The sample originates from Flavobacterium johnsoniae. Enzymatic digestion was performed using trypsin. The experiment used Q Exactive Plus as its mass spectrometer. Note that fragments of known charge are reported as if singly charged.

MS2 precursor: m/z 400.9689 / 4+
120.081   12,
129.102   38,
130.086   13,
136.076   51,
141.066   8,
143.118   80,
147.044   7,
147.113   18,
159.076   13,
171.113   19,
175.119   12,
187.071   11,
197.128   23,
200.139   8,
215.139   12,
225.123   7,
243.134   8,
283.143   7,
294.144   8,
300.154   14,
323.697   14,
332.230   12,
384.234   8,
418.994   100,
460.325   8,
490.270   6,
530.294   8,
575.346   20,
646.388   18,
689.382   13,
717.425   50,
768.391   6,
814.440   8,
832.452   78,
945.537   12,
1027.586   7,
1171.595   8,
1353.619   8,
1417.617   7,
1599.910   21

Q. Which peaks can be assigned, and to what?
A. [(147.113, "y1"), (332.230, "y2"), (460.325, "y3"), (575.346, "y4"), (646.388, "y5"), (323.697, "y5(2+)"), (717.425, "y6"), (832.452, "y7"), (945.537, "y8"), (530.294, "y9(2+)"), (171.113, "b2"), (300.154, "b3"), (129.102, "y1-H2O"), (130.086, "y1-NH3"), (814.440, "y7-H2O"), (1171.595, "y10-NH3"), (143.118, "a2"), (159.076, "internal DA-CO"), (187.071, "internal DA"), (215.139, "internal IE-CO"), (225.123, "internal IE-H2O"), (243.134, "internal IE")]

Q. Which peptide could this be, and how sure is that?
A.
1. GIELENIDAADKK[Carbamidomethyl]K	85%
2. none of these	15%

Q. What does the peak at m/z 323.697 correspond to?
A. Ion y5(2+) is the peak at m/z 323.697: the last 5 residues (ADKKK), charge 2+.

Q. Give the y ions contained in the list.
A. y1, y2, y3, y4, y5, y6, y7, y8 and y9.

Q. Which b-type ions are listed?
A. b2 and b3.